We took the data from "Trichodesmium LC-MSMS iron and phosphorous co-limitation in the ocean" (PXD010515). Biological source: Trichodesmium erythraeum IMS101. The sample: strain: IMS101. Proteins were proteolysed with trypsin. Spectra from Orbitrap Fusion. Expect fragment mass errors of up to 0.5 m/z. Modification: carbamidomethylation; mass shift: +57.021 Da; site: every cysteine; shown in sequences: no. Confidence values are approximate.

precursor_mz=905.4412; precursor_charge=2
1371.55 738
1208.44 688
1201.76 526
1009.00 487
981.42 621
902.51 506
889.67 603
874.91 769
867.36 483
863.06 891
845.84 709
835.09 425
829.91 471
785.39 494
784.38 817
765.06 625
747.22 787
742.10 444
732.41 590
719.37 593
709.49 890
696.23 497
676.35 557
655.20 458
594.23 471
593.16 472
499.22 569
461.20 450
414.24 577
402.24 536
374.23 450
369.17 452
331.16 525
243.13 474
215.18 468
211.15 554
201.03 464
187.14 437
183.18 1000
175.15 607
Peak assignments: 331.16 is y3 +ALK, 402.24 is y4 +A, 732.41 is y7 +CGL, 1208.44 is y11, 1371.55 is y12 +Y, 201.03 is a2
First choice: EVPLYSEEMCGLAALK
Estimated confidence: 90%
Alternative assignments: none close
Molecular formula: C79H128N18O26S2
Calculated monoisotopic mass: 1808.8689 Da
Precursor error: -0.6 ppm
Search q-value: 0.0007
From protein: arsenite-transporting ATPase (Tery_0013, Q11AD6)
Location: 284-299
Order not shown by the fragments: E1-L4, S6-M9, C10-L12, A14-K16